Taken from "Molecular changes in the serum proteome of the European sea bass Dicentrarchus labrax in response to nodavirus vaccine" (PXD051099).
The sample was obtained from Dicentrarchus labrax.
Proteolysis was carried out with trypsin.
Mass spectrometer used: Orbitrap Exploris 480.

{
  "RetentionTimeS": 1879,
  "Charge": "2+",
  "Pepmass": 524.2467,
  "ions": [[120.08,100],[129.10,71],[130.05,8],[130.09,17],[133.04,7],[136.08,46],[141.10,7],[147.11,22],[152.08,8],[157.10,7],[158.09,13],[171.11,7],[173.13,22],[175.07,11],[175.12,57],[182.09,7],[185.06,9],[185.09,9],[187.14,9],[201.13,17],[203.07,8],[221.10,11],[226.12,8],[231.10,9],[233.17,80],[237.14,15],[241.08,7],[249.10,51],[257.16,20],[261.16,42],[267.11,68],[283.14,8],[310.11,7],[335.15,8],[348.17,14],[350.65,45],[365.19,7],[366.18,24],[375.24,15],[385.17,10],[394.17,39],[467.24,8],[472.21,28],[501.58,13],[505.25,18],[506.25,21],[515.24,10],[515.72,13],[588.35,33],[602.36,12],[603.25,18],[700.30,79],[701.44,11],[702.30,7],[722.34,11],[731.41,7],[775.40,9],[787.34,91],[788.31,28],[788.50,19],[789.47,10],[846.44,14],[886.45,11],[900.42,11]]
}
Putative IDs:
#1 FLSPMHC(cam)R, confident, 99%
Molecular formula: C45H70N14O11S2
Precursor error: -0.1 ppm
Protein match: Complement C3 (LOC127354389, A0A8C4HN87)
Organism: Dicentrarchus labrax
Residues whose order the peaks leave open: none
Assigned peaks: 120.08 = Imm-F; 787.34 = y6; 233.17 = a2; 700.30 = y5; 175.12 = y1; 350.65 = y5 2+; 261.16 = b2; 394.17 = y6 2+; 472.21 = y3; 603.25 = y4; 348.17 = b6-H2O 2+; 158.09 = y1-NH3; 900.42 = y7; 515.24 = p-H2O 2+; 385.17 = y6-H2O 2+; 185.09 = SP internal; 335.15 = y2; 133.04 = Imm-C(cam); 157.10 = SP-CO internal